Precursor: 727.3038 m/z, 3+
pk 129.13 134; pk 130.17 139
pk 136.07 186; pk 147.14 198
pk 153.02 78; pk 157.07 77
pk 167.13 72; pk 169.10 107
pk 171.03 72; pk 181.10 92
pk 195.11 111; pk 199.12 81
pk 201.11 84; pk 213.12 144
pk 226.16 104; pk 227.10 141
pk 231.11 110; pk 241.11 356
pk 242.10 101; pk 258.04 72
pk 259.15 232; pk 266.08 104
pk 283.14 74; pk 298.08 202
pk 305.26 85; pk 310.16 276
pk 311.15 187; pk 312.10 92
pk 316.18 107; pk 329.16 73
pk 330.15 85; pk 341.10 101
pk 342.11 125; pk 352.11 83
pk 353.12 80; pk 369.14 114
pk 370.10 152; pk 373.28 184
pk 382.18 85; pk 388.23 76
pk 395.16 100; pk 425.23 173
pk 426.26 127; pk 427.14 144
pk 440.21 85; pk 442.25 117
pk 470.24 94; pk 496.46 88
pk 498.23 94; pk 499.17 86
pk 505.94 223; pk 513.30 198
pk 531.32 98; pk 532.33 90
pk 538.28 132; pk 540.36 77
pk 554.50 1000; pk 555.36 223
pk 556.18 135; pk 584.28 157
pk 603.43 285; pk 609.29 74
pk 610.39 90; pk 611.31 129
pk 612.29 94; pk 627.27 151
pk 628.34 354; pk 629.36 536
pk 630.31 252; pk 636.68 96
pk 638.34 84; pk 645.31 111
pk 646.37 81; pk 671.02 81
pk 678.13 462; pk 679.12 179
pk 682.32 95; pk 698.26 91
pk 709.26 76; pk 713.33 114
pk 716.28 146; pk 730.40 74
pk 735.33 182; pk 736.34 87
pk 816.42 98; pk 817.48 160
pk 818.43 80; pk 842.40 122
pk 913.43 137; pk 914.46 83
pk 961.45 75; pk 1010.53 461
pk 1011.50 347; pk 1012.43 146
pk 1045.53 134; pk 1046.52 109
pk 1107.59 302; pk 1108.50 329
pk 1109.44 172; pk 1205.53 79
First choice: EEEEGAAATSPPAEEAAS(ph)PEK, 99%
Modifications: phosphorylation on S18 | Molecular formula: C86H135N22O42P | Monoisotopic mass: 2178.8842 Da | Precursor mass error: +2.5 ppm | Intensity explained: 38% | Bond coverage: 11 of 20 | Protein match: Neurofilament heavy polypeptide (Nefh, P19246) | Location: 491-511 | Protein's organism: Mus musculus | Measured neutral mass: 2178.890 Da
Assigned peaks:
- y1-H2O, 129.13
- y1-NH3 or b2²⁺, 130.17
- y1, 147.14
- a2, 231.11
- b2-H2O, 241.11
- b2, 259.15
- y3, 373.28
- b3, 388.23
- y4-H3PO4, 442.25
- y5-H3PO4, 513.30
- y4, 540.36
- y11-H3PO4²⁺ or y10²⁺, 554.50
- y6-H3PO4, 584.28
- y11²⁺, 603.43
- y5, 611.31
- b6-H2O, 627.27
- b6, 645.31
- y6, 682.32
- y7-H3PO4, 713.33
- b7, 716.28
- y8-H3PO4, 842.40
- y9-H3PO4, 913.43
- y9-H3PO4 13C, 914.46
- y19²⁺, 961.45
- y10-H3PO4, 1010.53
- y11-H3PO4, 1107.59
- y10, 1108.50
- y10 13C, 1109.44
- y11, 1205.53

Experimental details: Sample origin: Mus musculus. The measurements were made on Orbitrap Fusion Lumos. The fragment scans are low resolution (about ±0.5 m/z).